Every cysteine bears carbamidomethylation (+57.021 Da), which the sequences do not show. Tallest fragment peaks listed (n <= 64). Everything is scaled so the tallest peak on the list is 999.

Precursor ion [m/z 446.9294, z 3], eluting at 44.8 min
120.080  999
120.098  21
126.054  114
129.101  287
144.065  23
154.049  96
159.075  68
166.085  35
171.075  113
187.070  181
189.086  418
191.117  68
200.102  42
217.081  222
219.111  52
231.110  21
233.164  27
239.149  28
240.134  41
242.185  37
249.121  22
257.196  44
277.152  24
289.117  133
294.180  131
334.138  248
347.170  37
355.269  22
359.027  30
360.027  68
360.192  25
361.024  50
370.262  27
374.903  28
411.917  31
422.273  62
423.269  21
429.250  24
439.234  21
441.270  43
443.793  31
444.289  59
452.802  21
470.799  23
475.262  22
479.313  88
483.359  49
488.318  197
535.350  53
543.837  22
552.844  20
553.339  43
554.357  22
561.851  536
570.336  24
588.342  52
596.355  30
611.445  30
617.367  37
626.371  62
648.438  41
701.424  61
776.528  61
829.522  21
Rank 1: SEFAQKLLKKF - firm
Modifications: none | Calculated monoisotopic mass: 1337.7707 Da | Mass error: -3.2 ppm | Organism: Homo sapiens | Precursor neutral mass: 1337.766 Da | Residues whose order the peaks leave open: none
Identified fragments:
  120.080 Imm-F
  166.085 y_1
  189.086 a_2
  191.117 internal FA-CO
  200.102 internal AQ
  217.081 b_2
  219.111 internal FA
  242.185 internal KL
  257.196 internal KK
  277.152 y_2-NH3
  294.180 y_2
  347.170 internal FAQ
  355.269 internal KLL
  374.903 y_9³⁺
  422.273 y_3
  444.289 y_7-NH3²⁺
  452.802 y_7²⁺
  475.262 internal FAQK
  483.359 internal KLLK
  488.318 y_8²⁺
  535.350 y_4
  553.339 y_9-NH3²⁺
  561.851 y_9²⁺
  617.367 y_10-H2O²⁺
  626.371 y_10²⁺
  648.438 y_5
  776.528 y_6

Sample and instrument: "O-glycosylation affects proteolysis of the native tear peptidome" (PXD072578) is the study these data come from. Species sampled: Homo sapiens. The sample: material: tear fluid; extract: endogenous peptides (10 kDa filtrate). Digestion: none; peptides measured without protease treatment. The instrument was Orbitrap Eclipse, and the fragmentation method was HCD.